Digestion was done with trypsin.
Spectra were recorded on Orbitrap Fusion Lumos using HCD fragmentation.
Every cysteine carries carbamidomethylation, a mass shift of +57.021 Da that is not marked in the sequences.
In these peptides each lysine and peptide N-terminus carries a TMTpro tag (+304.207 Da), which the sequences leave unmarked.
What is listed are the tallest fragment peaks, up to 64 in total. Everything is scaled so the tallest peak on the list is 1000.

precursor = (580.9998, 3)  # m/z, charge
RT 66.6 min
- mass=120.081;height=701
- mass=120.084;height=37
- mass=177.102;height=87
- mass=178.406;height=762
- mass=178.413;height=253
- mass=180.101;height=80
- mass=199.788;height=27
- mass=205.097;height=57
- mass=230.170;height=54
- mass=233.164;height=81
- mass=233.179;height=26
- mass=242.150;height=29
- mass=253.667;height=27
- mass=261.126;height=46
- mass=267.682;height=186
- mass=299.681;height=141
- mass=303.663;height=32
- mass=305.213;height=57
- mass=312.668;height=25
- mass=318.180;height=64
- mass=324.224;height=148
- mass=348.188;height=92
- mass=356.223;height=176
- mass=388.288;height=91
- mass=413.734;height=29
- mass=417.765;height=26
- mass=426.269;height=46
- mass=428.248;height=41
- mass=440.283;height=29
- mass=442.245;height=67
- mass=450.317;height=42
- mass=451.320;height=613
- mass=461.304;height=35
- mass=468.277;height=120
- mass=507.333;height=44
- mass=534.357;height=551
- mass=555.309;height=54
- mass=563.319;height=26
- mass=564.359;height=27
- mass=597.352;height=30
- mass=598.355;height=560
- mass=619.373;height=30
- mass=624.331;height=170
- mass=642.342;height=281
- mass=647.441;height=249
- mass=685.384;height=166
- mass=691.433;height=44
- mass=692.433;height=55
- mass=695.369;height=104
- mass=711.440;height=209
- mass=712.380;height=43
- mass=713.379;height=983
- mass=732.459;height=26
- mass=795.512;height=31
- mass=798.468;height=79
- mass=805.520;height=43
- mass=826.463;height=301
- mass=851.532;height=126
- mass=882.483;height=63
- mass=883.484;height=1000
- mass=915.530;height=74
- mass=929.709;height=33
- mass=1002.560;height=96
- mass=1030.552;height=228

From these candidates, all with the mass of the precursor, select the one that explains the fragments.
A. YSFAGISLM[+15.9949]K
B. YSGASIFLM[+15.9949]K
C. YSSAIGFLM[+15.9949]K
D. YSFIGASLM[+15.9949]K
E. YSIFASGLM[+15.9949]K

Candidate C. Series b and y, matched ions: 9 for A, 9 for B, 13 for C, 9 for D and 9 for E.

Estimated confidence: secure
Marked peaks:
883.484 b6
713.379 b4
120.081 imm(F)
451.320 y1
598.355 y2
534.357 y2-64
826.463 b5
642.342 b3
647.441 y3-64
1030.552 b7
711.440 y3
267.682 y2-64^2
356.223 y3^2
624.331 b3-18
685.384 a4
324.224 y3-64^2
299.681 y2^2
851.532 y5-64
468.277 b1
695.369 b4-18
1002.560 a7
177.102 int. GF-28
798.468 a5
915.530 y5
318.180 int. IGF
305.213 tag ion
205.097 int. GF
555.309 b2
261.126 int. LM[+15.9949]
440.283 a1
242.150 int. AIG